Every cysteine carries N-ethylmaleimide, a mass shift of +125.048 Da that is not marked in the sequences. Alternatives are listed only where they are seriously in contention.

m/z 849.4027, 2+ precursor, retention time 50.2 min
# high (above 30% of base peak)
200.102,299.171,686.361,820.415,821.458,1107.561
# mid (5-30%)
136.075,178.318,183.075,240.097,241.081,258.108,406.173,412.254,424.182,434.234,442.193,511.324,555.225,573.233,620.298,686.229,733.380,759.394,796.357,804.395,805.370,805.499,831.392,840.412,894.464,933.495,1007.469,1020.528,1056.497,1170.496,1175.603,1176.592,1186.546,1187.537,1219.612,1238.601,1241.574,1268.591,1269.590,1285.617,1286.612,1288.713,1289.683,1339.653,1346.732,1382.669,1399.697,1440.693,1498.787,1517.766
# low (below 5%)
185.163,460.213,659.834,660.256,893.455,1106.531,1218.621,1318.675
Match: EQTTMSSLSIGEATSR, 0.99
Modifications: none | Elemental formula: C67H116N20O29S | Calculated mass: 1696.7938 Da | Error: -1.7 ppm | Precursor neutral mass: 1696.791 Da | Residues the ladder does not order: E1-Q2, G11-E12, A13-R16
Assigned peaks:
240.097 → b2-H2O+
241.081 → b2-NH3+
258.108 → b2+
434.234 → y4+
442.193 → b4-H2O+
573.233 → b5-H2O+
620.298 → y6+
733.380 → y7+
820.415 → y8+
933.495 → y9+
1020.528 → y10+
1107.561 → y11+
1238.601 → y12+
1339.653 → y13+
1440.693 → y14+

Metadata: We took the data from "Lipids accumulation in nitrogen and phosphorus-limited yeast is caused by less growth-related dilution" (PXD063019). Species listed for the study: Yarrowia lipolytica and Rhodotorula toruloides. Digest: trypsin. Peptides were fragmented with HCD.